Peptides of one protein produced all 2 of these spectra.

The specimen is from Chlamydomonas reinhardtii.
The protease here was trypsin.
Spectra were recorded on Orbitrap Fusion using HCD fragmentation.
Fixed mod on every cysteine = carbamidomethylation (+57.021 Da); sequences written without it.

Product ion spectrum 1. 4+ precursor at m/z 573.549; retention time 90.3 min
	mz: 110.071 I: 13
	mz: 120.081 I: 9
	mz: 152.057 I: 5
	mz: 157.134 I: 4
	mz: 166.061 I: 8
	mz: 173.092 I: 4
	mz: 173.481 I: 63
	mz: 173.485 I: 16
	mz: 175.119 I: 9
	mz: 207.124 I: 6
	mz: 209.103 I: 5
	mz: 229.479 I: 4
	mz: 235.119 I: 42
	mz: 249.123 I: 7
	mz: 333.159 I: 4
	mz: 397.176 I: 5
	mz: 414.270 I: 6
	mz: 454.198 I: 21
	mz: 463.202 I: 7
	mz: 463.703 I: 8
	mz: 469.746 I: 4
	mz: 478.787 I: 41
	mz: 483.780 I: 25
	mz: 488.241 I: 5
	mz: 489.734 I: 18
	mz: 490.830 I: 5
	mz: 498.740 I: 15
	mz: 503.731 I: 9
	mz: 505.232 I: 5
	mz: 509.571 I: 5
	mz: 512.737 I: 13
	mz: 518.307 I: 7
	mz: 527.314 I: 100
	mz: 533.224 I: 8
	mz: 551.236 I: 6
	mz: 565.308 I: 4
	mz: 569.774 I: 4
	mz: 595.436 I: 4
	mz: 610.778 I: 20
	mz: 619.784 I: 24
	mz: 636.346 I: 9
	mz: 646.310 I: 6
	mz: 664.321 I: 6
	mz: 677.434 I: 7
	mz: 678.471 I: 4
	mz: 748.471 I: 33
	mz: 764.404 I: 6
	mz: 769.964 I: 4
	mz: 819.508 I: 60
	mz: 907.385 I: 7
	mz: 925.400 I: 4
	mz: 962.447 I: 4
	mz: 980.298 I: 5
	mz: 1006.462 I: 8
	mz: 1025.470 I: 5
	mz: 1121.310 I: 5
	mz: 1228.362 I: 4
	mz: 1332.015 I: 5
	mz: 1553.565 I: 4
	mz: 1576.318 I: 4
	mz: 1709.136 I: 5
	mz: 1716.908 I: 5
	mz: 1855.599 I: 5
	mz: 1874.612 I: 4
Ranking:
* EFHHIM(+15.99)GGVVDPHAAYLLLR	0.99
Marked peaks:
	mz: 110.071 I: 13 ion: H immonium
	mz: 120.081 I: 9 ion: F immonium
	mz: 152.057 I: 5 ion: ?
	mz: 157.134 I: 4 ion: ?
	mz: 166.061 I: 8 ion: ?
	mz: 173.092 I: 4 ion: ?
	mz: 173.481 I: 63 ion: ?
	mz: 173.485 I: 16 ion: ?
	mz: 175.119 I: 9 ion: y1+
	mz: 207.124 I: 6 ion: internal-PH-CO
	mz: 209.103 I: 5 ion: internal-HA
	mz: 229.479 I: 4 ion: ?
	mz: 235.119 I: 42 ion: internal-PH
	mz: 249.123 I: 7 ion: a2+
	mz: 333.159 I: 4 ion: ?
	mz: 397.176 I: 5 ion: b6-H2O++
	mz: 414.270 I: 6 ion: ?
	mz: 454.198 I: 21 ion: b8-H2O++
	mz: 463.202 I: 7 ion: b8++
	mz: 463.703 I: 8 ion: b8++ M+1
	mz: 469.746 I: 4 ion: ?
	mz: 478.787 I: 41 ion: y8++
	mz: 483.780 I: 25 ion: ?
	mz: 488.241 I: 5 ion: ?
	mz: 489.734 I: 18 ion: ?
	mz: 490.830 I: 5 ion: ?
	mz: 498.740 I: 15 ion: ?
	mz: 503.731 I: 9 ion: b9-H2O++
	mz: 505.232 I: 5 ion: ?
	mz: 509.571 I: 5 ion: ?
	mz: 512.737 I: 13 ion: b9++
	mz: 518.307 I: 7 ion: ?
	mz: 527.314 I: 100 ion: y9++
	mz: 533.224 I: 8 ion: b4-H2O+
	mz: 551.236 I: 6 ion: b4+
	mz: 565.308 I: 4 ion: ?
	mz: 569.774 I: 4 ion: ?
	mz: 595.436 I: 4 ion: ?
	mz: 610.778 I: 20 ion: b11-H2O++
	mz: 619.784 I: 24 ion: b11++
	mz: 636.346 I: 9 ion: ?
	mz: 646.310 I: 6 ion: b5-H2O+
	mz: 664.321 I: 6 ion: b5+
	mz: 677.434 I: 7 ion: y5+
	mz: 678.471 I: 4 ion: ?
	mz: 748.471 I: 33 ion: y6+
	mz: 764.404 I: 6 ion: ?
	mz: 769.964 I: 4 ion: ?
	mz: 819.508 I: 60 ion: y7+
	mz: 907.385 I: 7 ion: b8-H2O+
	mz: 925.400 I: 4 ion: b8+
	mz: 962.447 I: 4 ion: ?
	mz: 980.298 I: 5 ion: ?
	mz: 1006.462 I: 8 ion: b9-H2O+
	mz: 1025.470 I: 5 ion: ?
	mz: 1121.310 I: 5 ion: ?
	mz: 1228.362 I: 4 ion: ?
	mz: 1332.015 I: 5 ion: ?
	mz: 1553.565 I: 4 ion: ?
	mz: 1576.318 I: 4 ion: ?
	mz: 1709.136 I: 5 ion: ?
	mz: 1716.908 I: 5 ion: ?
	mz: 1855.599 I: 5 ion: ?
	mz: 1874.612 I: 4 ion: ?

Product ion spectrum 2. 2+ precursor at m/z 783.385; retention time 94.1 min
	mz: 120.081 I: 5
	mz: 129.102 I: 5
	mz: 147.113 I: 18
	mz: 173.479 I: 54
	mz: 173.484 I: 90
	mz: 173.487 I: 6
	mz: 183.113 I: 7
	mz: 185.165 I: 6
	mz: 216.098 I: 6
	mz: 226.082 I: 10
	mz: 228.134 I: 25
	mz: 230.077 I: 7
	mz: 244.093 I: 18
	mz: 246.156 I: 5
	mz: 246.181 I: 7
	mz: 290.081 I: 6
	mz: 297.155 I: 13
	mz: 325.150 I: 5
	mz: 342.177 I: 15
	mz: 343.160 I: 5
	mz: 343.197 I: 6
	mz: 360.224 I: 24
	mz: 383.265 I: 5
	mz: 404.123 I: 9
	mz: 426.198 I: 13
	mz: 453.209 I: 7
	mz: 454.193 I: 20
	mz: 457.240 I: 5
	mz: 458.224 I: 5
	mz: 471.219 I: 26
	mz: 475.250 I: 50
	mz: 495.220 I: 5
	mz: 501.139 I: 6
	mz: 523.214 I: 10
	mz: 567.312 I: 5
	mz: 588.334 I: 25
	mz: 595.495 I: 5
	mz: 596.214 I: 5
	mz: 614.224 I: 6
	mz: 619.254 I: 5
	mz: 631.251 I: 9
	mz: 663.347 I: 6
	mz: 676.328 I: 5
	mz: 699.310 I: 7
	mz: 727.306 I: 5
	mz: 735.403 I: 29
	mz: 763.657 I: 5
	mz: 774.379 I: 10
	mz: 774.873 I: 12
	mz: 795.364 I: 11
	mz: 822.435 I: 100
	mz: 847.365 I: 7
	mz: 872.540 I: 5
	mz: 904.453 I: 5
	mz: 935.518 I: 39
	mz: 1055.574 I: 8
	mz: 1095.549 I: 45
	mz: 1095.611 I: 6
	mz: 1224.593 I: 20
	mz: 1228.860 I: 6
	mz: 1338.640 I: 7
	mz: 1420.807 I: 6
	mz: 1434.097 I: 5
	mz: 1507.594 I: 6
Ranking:
* GGLNECISFIDNVK	0.99
Marked peaks:
	mz: 120.081 I: 5 ion: F immonium
	mz: 129.102 I: 5 ion: y1-H2O+
	mz: 147.113 I: 18 ion: y1+
	mz: 173.479 I: 54 ion: ?
	mz: 173.484 I: 90 ion: ?
	mz: 173.487 I: 6 ion: ?
	mz: 183.113 I: 7 ion: ?
	mz: 185.165 I: 6 ion: ?
	mz: 216.098 I: 6 ion: internal-NE-CO
	mz: 226.082 I: 10 ion: internal-NE-H2O
	mz: 228.134 I: 25 ion: b3+
	mz: 230.077 I: 7 ion: internal-DN
	mz: 244.093 I: 18 ion: internal-NE
	mz: 246.156 I: 5 ion: ?
	mz: 246.181 I: 7 ion: y2+
	mz: 290.081 I: 6 ion: internal-EC
	mz: 297.155 I: 13 ion: ?
	mz: 325.150 I: 5 ion: b4-NH3+
	mz: 342.177 I: 15 ion: b4+
	mz: 343.160 I: 5 ion: internal-IDN
	mz: 343.197 I: 6 ion: y3-NH3+
	mz: 360.224 I: 24 ion: y3+
	mz: 383.265 I: 5 ion: ?
	mz: 404.123 I: 9 ion: internal-NEC
	mz: 426.198 I: 13 ion: ?
	mz: 453.209 I: 7 ion: b5-H2O+
	mz: 454.193 I: 20 ion: b5-NH3+
	mz: 457.240 I: 5 ion: y4-H2O+
	mz: 458.224 I: 5 ion: y4-NH3+
	mz: 471.219 I: 26 ion: b5+
	mz: 475.250 I: 50 ion: y4+
	mz: 495.220 I: 5 ion: ?
	mz: 501.139 I: 6 ion: ?
	mz: 523.214 I: 10 ion: ?
	mz: 567.312 I: 5 ion: ?
	mz: 588.334 I: 25 ion: y5+
	mz: 595.495 I: 5 ion: ?
	mz: 596.214 I: 5 ion: ?
	mz: 614.224 I: 6 ion: b6-NH3+
	mz: 619.254 I: 5 ion: ?
	mz: 631.251 I: 9 ion: b6+
	mz: 663.347 I: 6 ion: ?
	mz: 676.328 I: 5 ion: ?
	mz: 699.310 I: 7 ion: ?
	mz: 727.306 I: 5 ion: b7-NH3+
	mz: 735.403 I: 29 ion: y6+
	mz: 763.657 I: 5 ion: ?
	mz: 774.379 I: 10 ion: prec-H2O++
	mz: 774.873 I: 12 ion: prec-NH3++
	mz: 795.364 I: 11 ion: ?
	mz: 822.435 I: 100 ion: y7+
	mz: 847.365 I: 7 ion: ?
	mz: 872.540 I: 5 ion: ?
	mz: 904.453 I: 5 ion: ?
	mz: 935.518 I: 39 ion: y8+
	mz: 1055.574 I: 8 ion: ?
	mz: 1095.549 I: 45 ion: y9+
	mz: 1095.611 I: 6 ion: ?
	mz: 1224.593 I: 20 ion: y10+
	mz: 1228.860 I: 6 ion: ?
	mz: 1338.640 I: 7 ion: y11+
	mz: 1420.807 I: 6 ion: ?
	mz: 1434.097 I: 5 ion: ?
	mz: 1507.594 I: 6 ion: ?

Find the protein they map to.
plant cystathionine gamma-synthase (CHLRE_03g144627v5, A8J355).

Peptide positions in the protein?
EFHHIMGGVVDPHAAYLLLR (306-325), GGLNECISFIDNVK (388-401).

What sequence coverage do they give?
Coverage: 34 of 466 residues, 7%.